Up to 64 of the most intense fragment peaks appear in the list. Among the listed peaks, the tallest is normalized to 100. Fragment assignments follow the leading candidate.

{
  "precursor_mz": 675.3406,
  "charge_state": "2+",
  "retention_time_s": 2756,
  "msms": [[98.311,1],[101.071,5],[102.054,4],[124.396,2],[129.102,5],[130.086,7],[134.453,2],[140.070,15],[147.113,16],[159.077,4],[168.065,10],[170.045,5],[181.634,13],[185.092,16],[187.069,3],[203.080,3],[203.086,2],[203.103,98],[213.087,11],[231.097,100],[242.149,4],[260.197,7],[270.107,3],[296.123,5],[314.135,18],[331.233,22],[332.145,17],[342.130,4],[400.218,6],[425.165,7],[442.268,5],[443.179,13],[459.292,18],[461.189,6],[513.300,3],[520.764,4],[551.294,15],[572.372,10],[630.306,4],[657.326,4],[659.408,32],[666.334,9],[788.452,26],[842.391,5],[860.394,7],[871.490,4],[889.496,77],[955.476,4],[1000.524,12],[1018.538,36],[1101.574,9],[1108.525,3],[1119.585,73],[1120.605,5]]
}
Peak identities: 231.10 b2+ | 203.10 a2+ | 889.50 y8+ | 1119.59 y10+ | 1018.54 y9+ | 659.41 y6+ | 788.45 y7+ | 331.23 y3+ | 314.14 b3-H2O+ | 459.29 y4+ | 332.15 b3+ | 147.11 y1+ | 551.29 y10-H2O++ | 443.18 b4-H2O+ | 1000.52 y9-H2O+ | 213.09 b2-H2O+ | 572.37 y5+ | 666.33 prec-H2O++ | 1101.57 y10-H2O+ | 130.09 y1-NH3+ | 260.20 y2+ | 400.22 int(SLQA) | 461.19 b4+ | 442.27 y4-NH3+ | 129.10 y1-H2O+ | 101.07 imm. Q | 871.49 y8-H2O+ | 242.15 int(LQ) | 102.05 imm. E
Peptide call: TETETESLQALK (99%)
Formula: C56H96N14O24
Mass error: -4.1 ppm
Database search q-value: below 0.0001
Observed mass: 1348.667 Da
Residues whose order the peaks leave open: T1-E2

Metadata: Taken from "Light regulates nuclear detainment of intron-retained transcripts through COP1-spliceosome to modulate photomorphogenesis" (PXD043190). The biological source of the sample is Arabidopsis thaliana. Conditions of this sample: genotype: DCS2 overexpression (YFP tag); treatment: immunoprecipitation bait DCS2 (YFP tag). Proteins were proteolysed with trypsin. Which instrument and fragmentation? Orbitrap Fusion and HCD.